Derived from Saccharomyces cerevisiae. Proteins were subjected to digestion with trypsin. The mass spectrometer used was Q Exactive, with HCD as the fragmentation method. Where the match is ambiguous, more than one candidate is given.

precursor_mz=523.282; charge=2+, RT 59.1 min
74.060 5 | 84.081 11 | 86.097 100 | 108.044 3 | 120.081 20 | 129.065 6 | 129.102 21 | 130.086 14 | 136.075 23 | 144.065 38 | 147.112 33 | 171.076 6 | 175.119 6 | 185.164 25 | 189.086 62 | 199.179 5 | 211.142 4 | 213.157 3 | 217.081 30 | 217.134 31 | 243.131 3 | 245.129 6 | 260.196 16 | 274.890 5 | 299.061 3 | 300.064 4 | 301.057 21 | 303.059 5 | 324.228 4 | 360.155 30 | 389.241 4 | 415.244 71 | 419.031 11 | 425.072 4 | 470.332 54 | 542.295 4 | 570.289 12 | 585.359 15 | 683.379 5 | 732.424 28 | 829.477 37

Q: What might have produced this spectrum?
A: DTPFDPILK (99%)

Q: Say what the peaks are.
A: 147.112 [y1], 260.196 [y2], 470.332 [y4], 585.359 [y5], 732.424 [y6], 829.477 [y7], 415.244 [y7^2], 217.081 [b2], 129.102 [y1-H2O], 130.086 [y1-NH3], 189.086 [a2], 211.142 [internal-PI], 217.134 [internal-PF-CO], 245.129 [internal-PF], 324.228 [internal-PIL], 360.155 [internal-PFD], 570.289 [internal-PFDPI], 74.060 [Imm-T], 84.081 [Imm-K-NH3], 86.097 [Imm-L/I], 120.081 [Imm-F]

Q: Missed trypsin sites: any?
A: None.

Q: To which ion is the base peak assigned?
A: The peak at m/z 86.097 is assigned to Imm-L/I, which represents the immonium ion of leucine or isoleucine.

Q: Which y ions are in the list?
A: y1, y2, y4, y5, y6 and y7.

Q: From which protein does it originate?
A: N-terminal acetyltransferase A complex subunit NAT1 (NAT1, P12945), residues 762 to 770.